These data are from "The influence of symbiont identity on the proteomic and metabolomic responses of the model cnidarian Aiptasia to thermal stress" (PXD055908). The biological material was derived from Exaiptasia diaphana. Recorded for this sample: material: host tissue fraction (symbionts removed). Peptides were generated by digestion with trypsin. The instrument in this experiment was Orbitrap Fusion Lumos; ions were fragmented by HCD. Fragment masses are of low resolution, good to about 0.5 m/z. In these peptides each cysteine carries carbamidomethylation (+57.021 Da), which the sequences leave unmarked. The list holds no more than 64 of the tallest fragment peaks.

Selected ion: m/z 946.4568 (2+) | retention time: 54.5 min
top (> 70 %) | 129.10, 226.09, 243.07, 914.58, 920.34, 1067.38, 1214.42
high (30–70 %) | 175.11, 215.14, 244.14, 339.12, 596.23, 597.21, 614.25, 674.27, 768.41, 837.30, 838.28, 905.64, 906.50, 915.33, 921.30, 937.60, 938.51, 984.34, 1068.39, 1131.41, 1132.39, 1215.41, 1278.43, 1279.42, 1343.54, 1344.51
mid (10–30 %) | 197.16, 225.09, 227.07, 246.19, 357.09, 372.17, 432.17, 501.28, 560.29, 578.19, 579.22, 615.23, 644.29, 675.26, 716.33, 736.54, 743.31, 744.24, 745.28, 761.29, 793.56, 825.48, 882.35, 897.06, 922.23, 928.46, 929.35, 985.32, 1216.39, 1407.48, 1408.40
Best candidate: ELNKEFFM(ox)YNQSVAR (99%)
PTMs: oxidation on M8; Elemental formula: C84H126N22O26S; Monoisotopic mass: 1890.8934 Da; Precursor mass error: +3.0 ppm; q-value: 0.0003; Precursor neutral mass: 1890.899 Da
Ion assignments: y1 (175.11); y2 (246.19); y4 (432.17); y5 (560.29); y6 (674.27); y7 (837.30); y8 (984.34); y9 (1131.41); y10 (1278.43); y11 (1407.48); y12++ (768.41); y13++ (825.48); y14++ (882.35); b2 (243.07); b3 (357.09); b5 (614.25); b6 (761.29); b2-H2O (225.09); b3-H2O (339.12); b5-H2O (596.23); b6-H2O (743.31); a2 (215.14); p-H2O++ (937.60); b5 iso1 (615.23); y6 iso1 (675.26); y7 iso1 (838.28); y8 iso1 (985.32); y9 iso1 (1132.39); y10 iso1 (1279.42); y11 iso1 (1408.40)